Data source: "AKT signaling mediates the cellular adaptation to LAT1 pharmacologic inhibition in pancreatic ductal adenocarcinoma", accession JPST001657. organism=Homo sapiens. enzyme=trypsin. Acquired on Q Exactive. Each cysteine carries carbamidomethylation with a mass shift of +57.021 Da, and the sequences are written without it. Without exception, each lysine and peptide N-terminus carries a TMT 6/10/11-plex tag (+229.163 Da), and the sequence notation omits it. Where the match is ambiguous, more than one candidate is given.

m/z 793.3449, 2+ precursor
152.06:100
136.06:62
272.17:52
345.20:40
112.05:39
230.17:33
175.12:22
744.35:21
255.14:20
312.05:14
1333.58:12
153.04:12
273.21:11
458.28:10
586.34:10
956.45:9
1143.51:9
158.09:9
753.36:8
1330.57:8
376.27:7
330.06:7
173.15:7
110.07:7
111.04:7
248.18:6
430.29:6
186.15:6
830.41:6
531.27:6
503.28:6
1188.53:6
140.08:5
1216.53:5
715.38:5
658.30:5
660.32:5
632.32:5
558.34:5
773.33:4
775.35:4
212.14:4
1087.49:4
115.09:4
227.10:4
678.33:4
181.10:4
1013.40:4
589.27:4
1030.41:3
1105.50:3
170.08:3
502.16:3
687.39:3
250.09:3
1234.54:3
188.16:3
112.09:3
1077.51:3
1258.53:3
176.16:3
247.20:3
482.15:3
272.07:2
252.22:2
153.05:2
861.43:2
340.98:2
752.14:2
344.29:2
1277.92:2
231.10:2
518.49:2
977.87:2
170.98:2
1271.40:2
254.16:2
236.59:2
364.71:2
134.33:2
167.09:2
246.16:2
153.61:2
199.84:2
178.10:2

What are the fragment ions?
175.12: y1 +R; 272.17: y2 +P; 589.27: y5 +GME; 345.20: b1 +D; 458.28: b2 +I; 586.34: b3 +Q; 715.38: b4 +E; 830.41: b5 +D; 158.09: y1-17; 254.16: y2-18; 255.14: y2-17; 658.30: y6-98; 773.33: y7-98; 1030.41: y9-98; 1143.51: y10-98; 956.45: b7-98; 1087.49: b8-98; 1216.53: b9-98; 430.29: a2; 558.34: a3; 687.39: a4; 744.35: precursor-98^2+; 112.09: R-17 immonium; 230.17: intact tag

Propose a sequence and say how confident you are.
DIQEDS[Phospho]GMEPR (prob. 0.99)

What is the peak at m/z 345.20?
You are looking at b1 at m/z 345.20, which corresponds to the first residue (D), charge 1+.